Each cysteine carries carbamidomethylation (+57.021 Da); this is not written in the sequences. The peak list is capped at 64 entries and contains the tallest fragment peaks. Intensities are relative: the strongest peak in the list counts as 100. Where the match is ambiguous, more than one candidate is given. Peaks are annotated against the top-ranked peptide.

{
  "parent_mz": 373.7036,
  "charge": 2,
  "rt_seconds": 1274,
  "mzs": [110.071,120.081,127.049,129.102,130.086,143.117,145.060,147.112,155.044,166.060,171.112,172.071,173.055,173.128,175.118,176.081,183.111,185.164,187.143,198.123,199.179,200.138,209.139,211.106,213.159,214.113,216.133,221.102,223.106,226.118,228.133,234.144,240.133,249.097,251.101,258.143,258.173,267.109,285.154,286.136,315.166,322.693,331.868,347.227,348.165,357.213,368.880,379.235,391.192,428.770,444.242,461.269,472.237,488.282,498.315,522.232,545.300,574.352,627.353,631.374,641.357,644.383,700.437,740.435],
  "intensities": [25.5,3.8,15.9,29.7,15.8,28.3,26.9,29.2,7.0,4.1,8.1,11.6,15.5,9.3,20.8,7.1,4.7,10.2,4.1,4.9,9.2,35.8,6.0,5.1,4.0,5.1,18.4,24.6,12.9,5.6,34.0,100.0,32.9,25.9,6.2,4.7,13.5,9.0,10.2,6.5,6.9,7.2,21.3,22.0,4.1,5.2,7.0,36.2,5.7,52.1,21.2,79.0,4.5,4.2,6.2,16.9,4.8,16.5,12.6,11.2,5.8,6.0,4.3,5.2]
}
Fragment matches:
129.102 y1-H2O
130.086 y1-NH3
145.060 a2
147.112 y1
155.044 b2-H2O
173.055 b2
216.133 y2-H2O
234.144 y2
258.143 a3
285.154 internal-GIN
286.136 b3
315.166 internal-NIS
347.227 y3
444.242 y4-NH3
461.269 y4
574.352 y5
631.374 y6
Leading candidate: DGINISK
Confidence: near certain, 99%
Mass error: -5.8 ppm
Share of listed intensity explained: 41%
Bonds covered: 6 of 6
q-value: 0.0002
Neutral mass: 745.393 Da

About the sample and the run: Proteins were proteolysed with trypsin. The peptide ions were fragmented by HCD; the mass spectrometer was Orbitrap Exploris 480.